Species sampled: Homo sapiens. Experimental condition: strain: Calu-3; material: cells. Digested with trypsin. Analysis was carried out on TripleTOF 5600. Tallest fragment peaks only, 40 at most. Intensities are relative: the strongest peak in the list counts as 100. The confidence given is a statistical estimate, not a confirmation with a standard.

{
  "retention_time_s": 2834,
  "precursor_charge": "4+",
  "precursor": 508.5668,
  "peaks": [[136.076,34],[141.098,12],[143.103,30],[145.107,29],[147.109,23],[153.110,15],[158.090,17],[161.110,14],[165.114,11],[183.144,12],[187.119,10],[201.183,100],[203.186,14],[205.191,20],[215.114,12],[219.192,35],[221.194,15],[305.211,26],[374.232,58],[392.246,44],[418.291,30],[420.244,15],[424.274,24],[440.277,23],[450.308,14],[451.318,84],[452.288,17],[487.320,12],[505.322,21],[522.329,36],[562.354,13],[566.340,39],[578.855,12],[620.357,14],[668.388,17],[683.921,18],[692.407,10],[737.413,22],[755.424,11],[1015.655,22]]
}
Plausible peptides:
1. [+304.2054]-SIDGPIRLPIVDK[+304.2054] (99%)
Chemical formula: C78[13C]14H159N23[15N]2O25
Calculated mass: 2030.2349 Da
Precursor mass error: +1.6 ppm
Intensity explained: 29%
Bonds covered: 8 of 12
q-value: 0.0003
From protein: Eukaryotic peptide chain release factor GTP-binding subunit ERF3B (GSPT2, Q8IYD1)
Protein's organism: Homo sapiens
Neutral mass: 2030.238 Da
Peak assignments: 305.21: cleaved tag | 392.25: b1+ | 451.32: y1+ | 452.29: y9+++ | 487.32: b2-H2O+ | 505.32: b2+ | 566.34: y2+ | 578.86: b8++ | 620.36: b3+ | 683.92: b10++